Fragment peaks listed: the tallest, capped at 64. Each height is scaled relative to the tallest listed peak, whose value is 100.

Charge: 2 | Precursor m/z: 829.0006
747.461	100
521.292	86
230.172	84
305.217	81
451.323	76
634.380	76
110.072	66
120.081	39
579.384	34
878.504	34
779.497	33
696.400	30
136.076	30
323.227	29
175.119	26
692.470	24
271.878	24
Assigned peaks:
intact tag 305.217
y1 451.323
b2 521.292
y2 579.384
b3 634.380
y3 692.470
b4 747.461
y4 779.497
b5 878.504
Assignment: [+304.2071]-SEILMSLQK[+304.2071] [very high, 99%]
Chemical formula: C61[13C]14H131N13[15N]4O21S | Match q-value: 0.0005 | Precursor neutral mass: 1655.987 Da

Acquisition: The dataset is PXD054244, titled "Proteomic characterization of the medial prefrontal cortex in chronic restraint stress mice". The biological material was derived from Mus musculus. Recorded for this sample: material: medial prefrontal cortex. The protease here was trypsin. Acquisition was done on Orbitrap Fusion Lumos.